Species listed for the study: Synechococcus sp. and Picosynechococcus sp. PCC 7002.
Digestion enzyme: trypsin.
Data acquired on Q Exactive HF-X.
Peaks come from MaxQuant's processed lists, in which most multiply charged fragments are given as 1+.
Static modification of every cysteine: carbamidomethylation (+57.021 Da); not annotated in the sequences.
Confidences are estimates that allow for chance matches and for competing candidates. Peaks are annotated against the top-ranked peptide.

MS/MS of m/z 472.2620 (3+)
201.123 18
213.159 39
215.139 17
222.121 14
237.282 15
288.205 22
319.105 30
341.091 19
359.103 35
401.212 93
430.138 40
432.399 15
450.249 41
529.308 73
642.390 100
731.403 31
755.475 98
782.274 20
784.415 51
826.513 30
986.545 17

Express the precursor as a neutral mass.
From (m/z − 1.00728) × 3 we get 1413.764 Da.

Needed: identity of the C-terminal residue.
That is arginine (R).

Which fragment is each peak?
y3 +PER = 401.212, y4 +K = 529.308, y5 +I = 642.390, y6 +L = 755.475, y7 +A = 826.513, y8 +C = 986.545, b2 +VI = 213.159, SCA internal = 319.105

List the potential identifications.
VIESCALIKPER
Confidence: near certain, 99%
Could also be: n/a

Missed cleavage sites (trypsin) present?
Missed sites: 0.

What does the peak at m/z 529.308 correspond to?
m/z 529.308 is y4: the last 4 residues (KPER), charge 1+.

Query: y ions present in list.
y3, y4, y5, y6, y7 and y8.